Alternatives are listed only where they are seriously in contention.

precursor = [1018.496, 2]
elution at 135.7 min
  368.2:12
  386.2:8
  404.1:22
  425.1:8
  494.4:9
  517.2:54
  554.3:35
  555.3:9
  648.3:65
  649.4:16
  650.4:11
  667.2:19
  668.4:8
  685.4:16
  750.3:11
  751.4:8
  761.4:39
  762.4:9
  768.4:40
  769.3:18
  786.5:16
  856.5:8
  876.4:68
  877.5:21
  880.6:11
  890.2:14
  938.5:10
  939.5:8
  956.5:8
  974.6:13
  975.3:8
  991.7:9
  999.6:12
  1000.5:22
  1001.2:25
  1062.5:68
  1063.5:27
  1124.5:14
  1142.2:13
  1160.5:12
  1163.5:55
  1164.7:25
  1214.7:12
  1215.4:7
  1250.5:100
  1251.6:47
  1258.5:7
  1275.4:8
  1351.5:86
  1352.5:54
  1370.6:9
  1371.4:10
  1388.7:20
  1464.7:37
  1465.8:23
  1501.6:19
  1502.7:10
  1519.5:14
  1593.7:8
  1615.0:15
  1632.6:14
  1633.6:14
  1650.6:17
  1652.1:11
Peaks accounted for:
404.1: y3+
517.2: y4+
648.3: y5+
761.4: y6+
876.4: y7+
1062.5: y8+
1163.5: y9+
1250.5: y10+
1351.5: y11+
1464.7: y12+
1593.7: y13+
890.2: y15++
685.4: b6+
786.5: b7+
1160.5: b10+
1275.4: b11+
1388.7: b12+
1519.5: b13+
1632.6: b14+
368.2: b3-H2O+
425.1: b4-H2O+
554.3: b5-H2O+
667.2: b6-H2O+
856.5: b8-NH3+
956.5: b9-H2O+
1258.5: b11-NH3+
1370.6: b12-H2O+
1501.6: b13-H2O+
386.2: b3+ or y3-H2O+
555.3: b5-H2O+ isotope
649.4: y5+ isotope
668.4: b6-H2O+ isotope
762.4: y6+ isotope
877.5: y7+ isotope
1063.5: y8+ isotope
1251.6: y10+ isotope
1352.5: y11+ isotope
1465.8: y12+ isotope
1502.7: b13-H2O+ isotope
1633.6: b14+ isotope
Rank 1: EQQGELTSTWDLMLQTR
Chance of being right: 99%
PTMs: none | Calculated monoisotopic mass: 2034.9681 Da | Explained intensity: 76% | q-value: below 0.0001 | Source protein: Methyl-accepting chemotaxis protein II (tar, P07017) | Location: 48-64 | Measured neutral mass: 2034.977 Da

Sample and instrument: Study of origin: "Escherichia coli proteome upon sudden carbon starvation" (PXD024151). Organism(s): Escherichia coli. The study compares the proteome of Escherichia coli in exponential growth in LB with cells that were suddenly shifted to carbon-free M9 salts for 4 hours. Each condition has two biological replicates, analysed label-free. Sample conditions: material: cells. For digestion, trypsin was used. Acquired on LTQ Orbitrap Elite with CID. Low-resolution MS/MS; allow 0.5 m/z on fragment masses.